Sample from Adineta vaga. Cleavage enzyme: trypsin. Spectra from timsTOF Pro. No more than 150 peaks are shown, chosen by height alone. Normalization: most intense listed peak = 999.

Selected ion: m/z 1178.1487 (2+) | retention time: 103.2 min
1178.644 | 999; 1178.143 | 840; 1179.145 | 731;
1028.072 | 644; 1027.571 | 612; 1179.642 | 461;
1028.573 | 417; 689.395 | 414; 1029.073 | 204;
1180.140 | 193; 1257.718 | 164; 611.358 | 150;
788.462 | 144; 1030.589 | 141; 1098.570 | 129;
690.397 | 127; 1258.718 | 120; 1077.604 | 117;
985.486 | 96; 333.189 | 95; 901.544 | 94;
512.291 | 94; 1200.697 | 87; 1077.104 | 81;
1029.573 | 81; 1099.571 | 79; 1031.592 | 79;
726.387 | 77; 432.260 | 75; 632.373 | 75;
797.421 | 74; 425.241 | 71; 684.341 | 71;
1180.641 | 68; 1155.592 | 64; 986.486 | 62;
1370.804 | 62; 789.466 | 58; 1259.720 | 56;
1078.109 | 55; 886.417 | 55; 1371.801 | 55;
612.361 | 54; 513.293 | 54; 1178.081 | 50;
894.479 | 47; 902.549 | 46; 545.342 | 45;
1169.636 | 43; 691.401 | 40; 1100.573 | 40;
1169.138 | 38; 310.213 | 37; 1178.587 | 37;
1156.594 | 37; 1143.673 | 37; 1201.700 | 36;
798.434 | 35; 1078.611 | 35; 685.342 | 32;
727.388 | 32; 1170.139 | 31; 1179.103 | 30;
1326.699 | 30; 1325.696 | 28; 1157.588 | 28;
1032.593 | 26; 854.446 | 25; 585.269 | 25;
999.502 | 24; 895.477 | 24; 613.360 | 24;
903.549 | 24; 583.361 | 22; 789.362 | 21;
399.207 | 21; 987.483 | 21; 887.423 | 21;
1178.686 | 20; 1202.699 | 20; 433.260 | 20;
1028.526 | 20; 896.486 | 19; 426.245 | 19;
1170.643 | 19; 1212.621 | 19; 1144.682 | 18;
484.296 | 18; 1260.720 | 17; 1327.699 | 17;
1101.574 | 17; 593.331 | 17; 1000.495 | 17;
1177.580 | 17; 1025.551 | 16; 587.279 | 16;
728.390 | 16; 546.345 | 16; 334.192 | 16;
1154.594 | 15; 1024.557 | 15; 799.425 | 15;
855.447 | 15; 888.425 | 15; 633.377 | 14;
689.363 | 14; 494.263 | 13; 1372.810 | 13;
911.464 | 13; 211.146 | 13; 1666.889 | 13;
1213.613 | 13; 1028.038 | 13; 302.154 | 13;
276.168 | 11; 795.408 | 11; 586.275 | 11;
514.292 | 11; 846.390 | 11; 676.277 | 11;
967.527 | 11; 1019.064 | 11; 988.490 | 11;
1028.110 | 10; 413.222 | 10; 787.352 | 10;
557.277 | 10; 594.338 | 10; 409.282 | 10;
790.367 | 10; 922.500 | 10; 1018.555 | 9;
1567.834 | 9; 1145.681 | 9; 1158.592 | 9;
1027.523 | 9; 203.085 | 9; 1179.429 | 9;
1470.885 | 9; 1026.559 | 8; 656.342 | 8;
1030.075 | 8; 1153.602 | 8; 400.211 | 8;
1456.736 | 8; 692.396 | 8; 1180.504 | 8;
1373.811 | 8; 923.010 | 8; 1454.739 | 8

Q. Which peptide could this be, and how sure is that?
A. MAVPIVDC(+57.02)VLGGIELVGSIVGTR
Posterior probability: 0.99

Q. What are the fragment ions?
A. 203.085 (b2) | 211.146 (internal PI) | 276.168 (y2) | 302.154 (b3) | 310.213 (internal VPI) | 333.189 (y3) | 334.192 (y3 iso1) | 399.207 (b4) | 400.211 (b4 iso1) | 409.282 (internal VPIV) | 425.241 (internal PIVD) | 426.245 (internal PIVD iso1) | 432.260 (y4) | 433.260 (y4 iso1) | 484.296 (a5) | 512.291 (b5) | 513.293 (b5 iso1) | 514.292 (b5 iso2) | 545.342 (y5) | 546.345 (y5 iso1) | 583.361 (a6) | 585.269 (internal PIVDC(+57.02)) | 586.275 (internal PIVDC(+57.02) iso1) | 611.358 (b6) | 612.361 (b6 iso1) | 613.360 (b6 iso2) | 632.373 (y6) | 633.377 (y6 iso1) | 684.341 (internal PIVDC(+57.02)V) | 685.342 (internal PIVDC(+57.02)V iso1) | 689.395 (y7) | 690.397 (y7 iso1) | 691.401 (y7 iso2) | 726.387 (b7) | 727.388 (b7 iso1) | 728.390 (b7 iso2) | 788.462 (y8) | 789.466 (y8 iso1) | 886.417 (b8) | 887.423 (b8 iso1) | 888.425 (b8 iso2) | 901.544 (y9) | 902.549 (y9 iso1) | 903.549 (y9 iso2) | 922.500 (y18++) | 985.486 (b9) | 986.486 (b9 iso1) | 987.483 (b9 iso2) | 988.490 (b9 iso3) | 1027.571 (y20++) | 1028.072 (y20++ iso1) | 1028.573 (y20++ iso2) | 1029.073 (y20++ iso3) | 1030.589 (y10) | 1031.592 (y10 iso1) | 1032.593 (y10 iso2) | 1077.104 (y21++) | 1077.604 (y21++ iso1) | 1078.109 (y21++ iso2) | 1078.611 (y21++ iso3) | 1098.570 (b10) | 1099.571 (b10 iso1) | 1100.573 (b10 iso2) | 1101.574 (b10 iso3) | 1143.673 (y11) | 1144.682 (y11 iso1) | 1145.681 (y11 iso2) | 1155.592 (b11) | 1156.594 (b11 iso1) | 1157.588 (b11 iso2) | 1158.592 (b11 iso3) | 1169.138 (precursor-H2O++) | 1169.636 (precursor-H2O++ iso1) | 1170.139 (precursor-H2O++ iso2) | 1170.643 (precursor-H2O++ iso3) | 1178.143 (precursor++) | 1178.644 (precursor++ iso1) | 1179.145 (precursor++ iso2) | 1179.642 (precursor++ iso3) | 1200.697 (y12) | 1201.700 (y12 iso1) | 1202.699 (y12 iso2) | 1212.621 (b12) | 1257.718 (y13) | 1258.718 (y13 iso1) | 1259.720 (y13 iso2) | 1260.720 (y13 iso3) | 1325.696 (b13) | 1326.699 (b13 iso1) | 1327.699 (b13 iso2) | 1370.804 (y14) | 1371.801 (y14 iso1) | 1372.810 (y14 iso2) | 1373.811 (y14 iso3) | 1454.739 (b14) | 1567.834 (b15) | 1666.889 (b16)

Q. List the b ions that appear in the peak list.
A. b2, b3, b4, b5, b6, b7, b8, b9, b10, b11, b12, b13, b14, b15 and b16.

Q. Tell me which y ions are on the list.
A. y2, y3, y4, y5, y6, y7, y8, y9, y10, y11, y12, y13, y14, y18, y20 and y21.